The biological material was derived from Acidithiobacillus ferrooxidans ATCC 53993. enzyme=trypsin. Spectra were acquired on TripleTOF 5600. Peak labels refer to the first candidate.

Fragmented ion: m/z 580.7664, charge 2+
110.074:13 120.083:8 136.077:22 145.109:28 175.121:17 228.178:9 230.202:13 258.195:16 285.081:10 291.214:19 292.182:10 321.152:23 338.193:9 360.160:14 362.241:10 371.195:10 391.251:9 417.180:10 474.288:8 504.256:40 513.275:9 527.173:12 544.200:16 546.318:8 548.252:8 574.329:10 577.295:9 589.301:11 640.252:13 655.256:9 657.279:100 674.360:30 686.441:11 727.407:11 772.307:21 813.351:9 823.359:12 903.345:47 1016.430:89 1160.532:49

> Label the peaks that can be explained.
136.077 is imm Y, 145.109 is intact tag, 175.121 is y1, 230.202 is a1, 258.195 is b1, 321.152 is y2-17, 417.180 is int. MDLG, 504.256 is b3, 527.173 is y4-17, 544.200 is y4, 640.252 is y5-17, 657.279 is y5, 674.360 is b5, 772.307 is y6, 823.359 is b6, 903.345 is y7, 1160.532 is parent

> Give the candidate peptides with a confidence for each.
[+144.1021]-LMDLGC[+45.9877]YR - almost certain

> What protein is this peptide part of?
Small ribosomal subunit protein uS13 (rpsM, B5EM96), residues 80 to 87.